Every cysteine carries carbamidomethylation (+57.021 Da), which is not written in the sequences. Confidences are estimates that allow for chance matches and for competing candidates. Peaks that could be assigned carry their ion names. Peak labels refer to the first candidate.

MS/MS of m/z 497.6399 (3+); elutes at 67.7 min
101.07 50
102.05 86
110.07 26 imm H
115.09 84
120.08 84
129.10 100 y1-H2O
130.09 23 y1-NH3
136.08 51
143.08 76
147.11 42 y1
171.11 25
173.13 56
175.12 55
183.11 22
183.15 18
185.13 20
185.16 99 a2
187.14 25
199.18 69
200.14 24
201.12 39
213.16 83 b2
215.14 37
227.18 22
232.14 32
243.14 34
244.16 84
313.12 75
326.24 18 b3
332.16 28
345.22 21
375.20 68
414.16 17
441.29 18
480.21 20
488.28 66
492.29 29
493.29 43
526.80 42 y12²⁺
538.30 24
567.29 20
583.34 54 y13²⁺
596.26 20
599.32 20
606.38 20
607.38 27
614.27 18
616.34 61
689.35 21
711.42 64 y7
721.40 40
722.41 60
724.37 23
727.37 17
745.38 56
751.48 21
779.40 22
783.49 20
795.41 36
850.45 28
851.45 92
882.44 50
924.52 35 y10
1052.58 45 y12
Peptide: VLIIGAGGVGTVVAHK
Estimated probability: 0.90
Mods: none | Monoisotopic mass: 1489.8980 Da | Error: -0.1 ppm | Share of listed intensity explained: 23% | Measured neutral mass: 1489.898 Da | Order taken from the database: V1-L2, G5-A6, G7-V9, G10-H15
Likely also present: ESQSISIEQLAER, charge 3, m/z 497.25; its peaks: y1 175.12, y3 375.20, y4 488.28, y5 616.34, y6 745.38

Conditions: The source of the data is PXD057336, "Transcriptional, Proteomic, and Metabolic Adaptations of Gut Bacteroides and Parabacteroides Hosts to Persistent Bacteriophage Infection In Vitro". The peptides result from digestion with trypsin. Mass spectrometer Orbitrap Exploris 480, fragmentation HCD.